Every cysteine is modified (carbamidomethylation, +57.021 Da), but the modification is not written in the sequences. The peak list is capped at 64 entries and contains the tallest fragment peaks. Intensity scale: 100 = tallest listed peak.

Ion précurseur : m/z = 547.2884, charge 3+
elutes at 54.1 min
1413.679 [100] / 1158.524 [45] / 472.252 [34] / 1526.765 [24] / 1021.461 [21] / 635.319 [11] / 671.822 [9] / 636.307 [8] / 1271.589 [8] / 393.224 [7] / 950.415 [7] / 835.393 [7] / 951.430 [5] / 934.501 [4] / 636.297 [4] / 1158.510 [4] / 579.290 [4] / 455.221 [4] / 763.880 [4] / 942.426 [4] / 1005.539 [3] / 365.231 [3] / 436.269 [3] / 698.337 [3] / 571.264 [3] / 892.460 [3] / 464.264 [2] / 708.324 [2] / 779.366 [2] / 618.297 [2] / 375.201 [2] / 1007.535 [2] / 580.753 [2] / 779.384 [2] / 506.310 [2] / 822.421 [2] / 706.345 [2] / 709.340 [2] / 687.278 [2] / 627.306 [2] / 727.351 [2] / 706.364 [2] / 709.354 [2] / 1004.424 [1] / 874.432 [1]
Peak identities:
- 375.201: y3
- 472.252: y4
- 635.319: y5
- 706.345: y6
- 835.393: y7
- 950.415: y8
- 1021.461: y9
- 1158.524: y10
- 1271.589: y11
- 636.307: y11(2+)
- 671.822: y12(2+)
- 1413.679: y13
- 1526.765: y14
- 763.880: y14(2+)
- 934.501: b9
- 1005.539: b10
- 455.221: y4-NH3
- 618.297: y5-NH3
- 1004.424: y9-NH3
- 627.306: y11-H2O(2+)
- 698.337: y13-H2O(2+)
- 393.224: internal-AALH
Assignment: LLAALHADEAYPAER
Match confidence: 99%
Next best: -
Theoretical neutral mass: 1638.8366 Da
Mass error: +4.1 ppm
Matched intensity: 84%
Neutral mass: 1638.843 Da

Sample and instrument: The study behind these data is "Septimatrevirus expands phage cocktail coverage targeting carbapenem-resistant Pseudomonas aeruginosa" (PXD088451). Protein digestion was performed with trypsin. Spectra were acquired on timsTOF HT.